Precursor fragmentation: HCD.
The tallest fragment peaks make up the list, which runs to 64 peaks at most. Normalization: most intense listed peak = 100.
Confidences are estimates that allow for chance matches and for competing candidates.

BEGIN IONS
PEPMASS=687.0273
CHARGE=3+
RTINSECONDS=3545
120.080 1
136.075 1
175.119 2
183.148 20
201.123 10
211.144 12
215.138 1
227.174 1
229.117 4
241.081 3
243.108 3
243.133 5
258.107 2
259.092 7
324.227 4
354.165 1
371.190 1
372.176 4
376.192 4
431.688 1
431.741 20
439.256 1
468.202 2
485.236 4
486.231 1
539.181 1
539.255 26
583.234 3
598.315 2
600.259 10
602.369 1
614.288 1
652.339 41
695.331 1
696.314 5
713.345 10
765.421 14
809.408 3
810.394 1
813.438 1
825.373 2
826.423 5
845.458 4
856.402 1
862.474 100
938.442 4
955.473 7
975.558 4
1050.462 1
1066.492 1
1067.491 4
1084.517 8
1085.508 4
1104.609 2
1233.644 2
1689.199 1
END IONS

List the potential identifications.
DLNQELLEELPILYNSR
Confidence: 0.99

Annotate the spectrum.
imm Y = 136.075; y1+ = 175.119; int(LP-CO) = 183.148; a2+ = 201.123; int(LP) = 211.144; int(EL-CO) = 215.138; int(LL) = 227.174; b2+ = 229.117; int(EE-H2O) = 241.081; int(NQ) = 243.108; int(EL) = 243.133; int(QE) = 258.107; int(EE) = 259.092; int(LPI) = 324.227; int(LEE-H2O) = 354.165; int(QEL) = 371.190; int(LEE) = 372.176; y3+ = 376.192; y7++ = 431.741; int(LNQE) = 485.236; y4+ = 539.255; b5-NH3+ = 583.234; b5+ = 600.259; y5+ = 652.339; b6-H2O+ = 695.331; b6-NH3+ = 696.314; b6+ = 713.345; y6+ = 765.421; b7-NH3+ = 809.408; b7+ = 826.423; y7+ = 862.474; b8-NH3+ = 938.442; b8+ = 955.473; y8+ = 975.558; b9-H2O+ = 1066.492; b9-NH3+ = 1067.491; b9+ = 1084.517; y9+ = 1104.609; y10+ = 1233.644